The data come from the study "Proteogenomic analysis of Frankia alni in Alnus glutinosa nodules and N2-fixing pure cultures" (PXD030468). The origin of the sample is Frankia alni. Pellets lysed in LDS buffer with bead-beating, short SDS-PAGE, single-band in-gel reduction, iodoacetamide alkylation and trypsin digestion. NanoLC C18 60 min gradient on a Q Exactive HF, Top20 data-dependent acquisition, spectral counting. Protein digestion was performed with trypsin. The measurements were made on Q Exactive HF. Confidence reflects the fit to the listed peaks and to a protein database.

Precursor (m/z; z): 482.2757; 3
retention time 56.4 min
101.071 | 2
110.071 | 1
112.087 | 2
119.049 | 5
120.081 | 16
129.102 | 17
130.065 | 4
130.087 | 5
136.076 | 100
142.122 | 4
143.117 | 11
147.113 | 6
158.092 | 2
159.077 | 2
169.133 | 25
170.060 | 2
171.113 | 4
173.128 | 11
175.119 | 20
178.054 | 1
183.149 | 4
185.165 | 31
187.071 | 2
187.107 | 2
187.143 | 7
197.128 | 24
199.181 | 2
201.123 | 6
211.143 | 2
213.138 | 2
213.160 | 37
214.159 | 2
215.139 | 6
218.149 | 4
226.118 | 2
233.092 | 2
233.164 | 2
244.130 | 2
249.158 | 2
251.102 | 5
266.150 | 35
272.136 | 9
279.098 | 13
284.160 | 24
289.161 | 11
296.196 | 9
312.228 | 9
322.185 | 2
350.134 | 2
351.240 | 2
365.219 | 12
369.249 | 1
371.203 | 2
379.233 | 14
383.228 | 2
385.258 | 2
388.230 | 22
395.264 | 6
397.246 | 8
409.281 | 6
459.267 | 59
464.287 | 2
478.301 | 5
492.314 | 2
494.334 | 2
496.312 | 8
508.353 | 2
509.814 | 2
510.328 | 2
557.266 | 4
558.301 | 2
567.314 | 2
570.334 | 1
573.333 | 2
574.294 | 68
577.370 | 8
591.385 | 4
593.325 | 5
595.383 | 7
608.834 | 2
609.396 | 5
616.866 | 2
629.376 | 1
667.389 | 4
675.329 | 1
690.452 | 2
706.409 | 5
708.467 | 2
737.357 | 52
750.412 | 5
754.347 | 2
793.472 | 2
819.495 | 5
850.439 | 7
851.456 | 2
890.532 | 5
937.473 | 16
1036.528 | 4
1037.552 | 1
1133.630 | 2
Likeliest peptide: IVVPVSIYDAVNR
Estimated confidence: 99%
Chemical formula: C66H109N17O19; Mass error: -2.3 ppm; Share of listed intensity explained: 75%; Bond coverage: 11 of 12; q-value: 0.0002; Protein match: Tellurium resistance protein (FRAAL0606, Q0RT23); Residues: 110-122; Taxon: Frankia alni
Ions assigned:
m/z 175.119: y1 +R
m/z 289.161: y2 +N
m/z 388.230: y3 +V
m/z 459.267: y4 +A
m/z 574.294: y5 +D
m/z 737.357: y6 +Y
m/z 850.439: y7 +I
m/z 937.473: y8 +S
m/z 213.160: b2 +IV
m/z 312.228: b3 +V
m/z 409.281: b4 +P
m/z 508.353: b5 +V
m/z 595.383: b6 +S
m/z 708.467: b7 +I
m/z 158.092: y1-NH3
m/z 272.136: y2-NH3
m/z 371.203: y3-NH3
m/z 557.266: y5-NH3
m/z 558.301: y10-H2O(2+)
m/z 577.370: b6-H2O
m/z 690.452: b7-H2O
m/z 185.165: a2
m/z 143.117: internal AV-CO
m/z 159.077: internal DA-CO
m/z 169.133: internal VP-CO
m/z 171.113: internal AV
m/z 173.128: internal SI-CO
m/z 187.071: internal DA
m/z 187.107: internal VS
m/z 197.128: internal VP
m/z 201.123: internal SI
m/z 251.102: internal YD-CO
m/z 266.150: internal PVS-H2O
m/z 279.098: internal YD
m/z 284.160: internal PVS
m/z 296.196: internal VVP
m/z 350.134: internal YDA
m/z 383.228: internal VPVS
m/z 395.264: internal VVPV
m/z 397.246: internal PVSI
m/z 112.087: immonium R-NH3
m/z 136.076: immonium Y